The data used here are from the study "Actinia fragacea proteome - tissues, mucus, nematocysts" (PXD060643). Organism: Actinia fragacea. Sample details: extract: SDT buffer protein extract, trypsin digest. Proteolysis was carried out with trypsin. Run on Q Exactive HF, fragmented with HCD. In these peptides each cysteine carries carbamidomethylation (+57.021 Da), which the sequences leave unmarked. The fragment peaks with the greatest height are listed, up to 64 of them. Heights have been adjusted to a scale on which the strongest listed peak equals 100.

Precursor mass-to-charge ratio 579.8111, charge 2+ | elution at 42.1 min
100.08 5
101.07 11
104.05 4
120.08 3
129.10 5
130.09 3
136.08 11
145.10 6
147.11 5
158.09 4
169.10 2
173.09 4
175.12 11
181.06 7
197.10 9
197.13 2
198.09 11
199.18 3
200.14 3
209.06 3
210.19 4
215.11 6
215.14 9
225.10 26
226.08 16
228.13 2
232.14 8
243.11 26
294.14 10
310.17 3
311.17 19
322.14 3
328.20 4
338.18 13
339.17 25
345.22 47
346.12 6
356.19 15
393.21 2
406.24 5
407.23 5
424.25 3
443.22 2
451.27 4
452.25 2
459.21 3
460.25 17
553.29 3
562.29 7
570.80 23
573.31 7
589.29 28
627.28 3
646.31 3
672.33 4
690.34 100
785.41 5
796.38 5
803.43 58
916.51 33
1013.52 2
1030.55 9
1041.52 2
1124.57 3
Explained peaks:
  175.12 y1 +R
  232.14 y2 +G
  345.22 y3 +L
  460.25 y4 +D
  589.29 y5 +E
  690.34 y6 +T
  803.43 y7 +L
  916.51 y8 +L
  1030.55 y9 +N
  243.11 b2 +QN
  356.19 b3 +L
  158.09 y1-17
  443.22 y4-17
  672.33 y6-18
  785.41 y7-18
  393.21 y7-18^2
  1013.52 y9-17
  225.10 b2-18
  226.08 b2-17
  338.18 b3-18
  339.17 b3-17
  451.27 b4-18
  452.25 b4-17
  553.29 b5-17
  796.38 b7-18
  101.07 a1
  215.11 a2
  328.20 a3
  570.80 prec-18^2
  197.13 int(LT-18)
  200.14 int(NL-28)
  215.14 int(LT)
  228.13 int(NL)
  346.12 int(TED)
  459.21 int(LTED)
Possible sequences:
#1 QNLLTEDLGR (prob. 99%)
Modified residues: none
Chemical formula: C48H83N15O18
Calculated mass: 1157.6041 Da
Error: +3.1 ppm
Share of listed intensity explained: 77%
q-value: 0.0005
Protein: Spectrin beta chain (LOC116290061, A0A6P8HCV3)
Measured neutral mass: 1157.608 Da
Residues whose order the peaks leave open: none